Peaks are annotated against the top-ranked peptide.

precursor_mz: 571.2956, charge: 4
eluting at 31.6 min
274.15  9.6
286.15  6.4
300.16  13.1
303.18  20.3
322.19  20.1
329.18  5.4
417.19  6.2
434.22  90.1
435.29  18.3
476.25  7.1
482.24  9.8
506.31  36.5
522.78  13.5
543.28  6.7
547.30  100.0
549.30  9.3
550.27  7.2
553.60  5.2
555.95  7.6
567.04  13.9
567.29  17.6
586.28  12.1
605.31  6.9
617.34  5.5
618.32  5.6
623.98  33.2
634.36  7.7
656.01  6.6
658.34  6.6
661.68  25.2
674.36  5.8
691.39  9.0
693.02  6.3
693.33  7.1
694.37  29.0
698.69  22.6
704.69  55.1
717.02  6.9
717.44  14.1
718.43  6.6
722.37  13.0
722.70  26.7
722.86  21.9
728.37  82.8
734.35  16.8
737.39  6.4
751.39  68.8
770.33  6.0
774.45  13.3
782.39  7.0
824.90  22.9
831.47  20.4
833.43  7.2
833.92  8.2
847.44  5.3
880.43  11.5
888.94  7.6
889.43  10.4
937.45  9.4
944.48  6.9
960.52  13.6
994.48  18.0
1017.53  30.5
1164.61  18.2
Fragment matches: {"y2 +FR": 322.19, "y4 +AL": 506.31, "y5 +Q": 634.36, "y6 +G": 691.39, "y15(3+)": 586.28, "y16(3+) +L": 623.98, "y17(3+) +I": 661.68, "y18(3+) +E": 704.69, "y19(3+) +A": 728.37, "b3 +VAE": 300.16, "b12(2+)": 658.34, "b13(2+) +E": 722.86, "b15(2+) +FG": 824.90, "b16(2+) +Q": 888.94, "y5-17": 617.34, "y6-17": 674.36, "y13-17(2+)": 737.39, "parent-17(4+)": 567.04, "parent-17(4+) M+1": 567.29, "b16(2+) M+1": 889.43}
Shortlist: {"VAEILVENGRPVEFGQALFR and a calcium ion in place of two protons (+37.947 Da), position not fixed by the fragments": "90%"}
Measured neutral mass: 2281.153 Da

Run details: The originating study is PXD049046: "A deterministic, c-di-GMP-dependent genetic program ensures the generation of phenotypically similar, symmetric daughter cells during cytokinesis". Sample source (organism): Myxococcus xanthus. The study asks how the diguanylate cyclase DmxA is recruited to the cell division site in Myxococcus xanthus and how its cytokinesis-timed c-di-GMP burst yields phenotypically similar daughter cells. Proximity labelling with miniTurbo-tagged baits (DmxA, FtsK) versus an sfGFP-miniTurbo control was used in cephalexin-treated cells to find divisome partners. Recorded for this sample: material: cells; treatment: biotin 100 µM and cephalexin 35 µg/ml; time: 4 h; medium: 1% CTT liquid medium; extract: streptavidin enrichment of biotinylated proteins, on-bead tryptic digest. The digesting enzyme was trypsin. Mass spectrometer: Orbitrap Exploris 480. Fragmentation method: HCD.